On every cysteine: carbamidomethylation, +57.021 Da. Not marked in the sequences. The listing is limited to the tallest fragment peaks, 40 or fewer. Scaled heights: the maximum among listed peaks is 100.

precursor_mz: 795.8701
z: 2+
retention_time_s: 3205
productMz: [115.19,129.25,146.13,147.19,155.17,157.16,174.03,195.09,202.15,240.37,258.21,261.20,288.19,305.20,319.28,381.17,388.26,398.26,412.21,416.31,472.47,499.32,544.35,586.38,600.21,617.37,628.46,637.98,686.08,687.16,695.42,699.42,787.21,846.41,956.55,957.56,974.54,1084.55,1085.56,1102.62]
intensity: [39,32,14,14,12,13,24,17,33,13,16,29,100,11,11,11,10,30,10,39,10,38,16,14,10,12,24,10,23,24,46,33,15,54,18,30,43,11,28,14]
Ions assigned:
| m/z | ion |
|---|---|
| 129.25 | y1-H2O |
| 147.19 | y1 |
| 174.03 | a2 |
| 202.15 | b2 |
| 261.20 | y2 |
| 381.17 | y3-NH3 |
| 398.26 | y3 |
| 499.32 | y4 |
| 600.21 | b5-NH3 |
| 617.37 | b5 |
| 628.46 | y5 |
| 637.98 | y10-H2O^2 |
| 695.42 | y11^2 |
| 699.42 | y6 |
| 787.21 | p-H2O^2 |
| 846.41 | y7 |
| 956.55 | y8-H2O |
| 957.56 | y8-NH3 |
| 974.54 | y8 |
| 1084.55 | y9-H2O |
| 1085.56 | y9-NH3 |
| 1102.62 | y9 |
Match: SNPW(+3.99)QQFAETHNK, 90%
Formula: C69H99N21O23 | Monoisotopic mass: 1589.7223 Da | Bond coverage: 10 of 12 | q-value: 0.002 | Observed mass: 1589.726 Da | Residues the ladder does not order: S1-N2, P3-W4

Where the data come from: The specimen is from Salmonella phage SPN3US. The sample: material: cells; medium: M9CA medium with glucose. Protease used: trypsin. Run on Orbitrap Fusion Lumos. Low-resolution MS/MS; allow 0.5 m/z on fragment masses.